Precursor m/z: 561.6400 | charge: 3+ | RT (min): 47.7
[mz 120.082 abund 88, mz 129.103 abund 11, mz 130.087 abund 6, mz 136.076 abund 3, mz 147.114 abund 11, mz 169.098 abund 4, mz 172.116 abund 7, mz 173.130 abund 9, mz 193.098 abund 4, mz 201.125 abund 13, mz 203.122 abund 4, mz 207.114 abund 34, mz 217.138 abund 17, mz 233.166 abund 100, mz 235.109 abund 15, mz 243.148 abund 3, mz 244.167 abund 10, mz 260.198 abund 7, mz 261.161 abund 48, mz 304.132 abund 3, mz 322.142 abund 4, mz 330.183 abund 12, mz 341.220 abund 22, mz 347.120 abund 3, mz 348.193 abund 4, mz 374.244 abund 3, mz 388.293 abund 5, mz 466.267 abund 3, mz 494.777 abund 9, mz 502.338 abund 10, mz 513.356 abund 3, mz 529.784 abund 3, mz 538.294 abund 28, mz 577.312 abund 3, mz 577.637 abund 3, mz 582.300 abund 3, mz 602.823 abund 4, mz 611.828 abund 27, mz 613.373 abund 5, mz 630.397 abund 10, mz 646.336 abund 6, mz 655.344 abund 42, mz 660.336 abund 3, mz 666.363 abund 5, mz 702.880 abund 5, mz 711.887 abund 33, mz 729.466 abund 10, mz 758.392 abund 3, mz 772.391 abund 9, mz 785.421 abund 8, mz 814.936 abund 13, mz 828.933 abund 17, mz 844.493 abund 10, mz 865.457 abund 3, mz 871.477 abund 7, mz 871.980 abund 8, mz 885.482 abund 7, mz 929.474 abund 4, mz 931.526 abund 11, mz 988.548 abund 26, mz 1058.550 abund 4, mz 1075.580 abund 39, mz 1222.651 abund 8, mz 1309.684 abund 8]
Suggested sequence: LFLSFSGSDVQNKLK, 0.90
Modified residues: none | Formula: C77H123N19O23 | Calculated monoisotopic mass: 1681.9039 Da | Error: -3.4 ppm | Protein match: Sorting nexin-8 (SNX8, Q9Y5X2) | Organism: Homo sapiens | Observed mass: 1681.898 Da
Assignments:
immonium F	120.08
y1-18	129.10
y1-17	130.09
y1	147.11
internal LS-28	173.13
internal LS	201.13
internal SF-28	207.11
a2	233.17
internal SF	235.11
b2-18	243.15
y2	260.20
b2	261.16
internal SFS-18	304.13
internal SFS	322.14
internal FLS-18	330.18
internal SGSD	347.12
internal FLS	348.19
b3	374.24
y3	388.29
y8(2+)	466.27
y9(2+)	494.78
y4	502.34
y10-17(2+)	529.78
y10(2+)	538.29
y11-18(2+)	602.82
y11(2+)	611.83
y5-17	613.37
y5	630.40
y12-18(2+)	646.34
y12(2+)	655.34
y13-18(2+)	702.88
y13(2+)	711.89
y6	729.47
y14(2+)	785.42
y7	844.49
y8	931.53
y9	988.55
y10-17	1058.55
y10	1075.58
y11	1222.65
y12	1309.68

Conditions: Sample species: Homo sapiens. Enzymatic digestion was performed using trypsin. Dissociation method: HCD.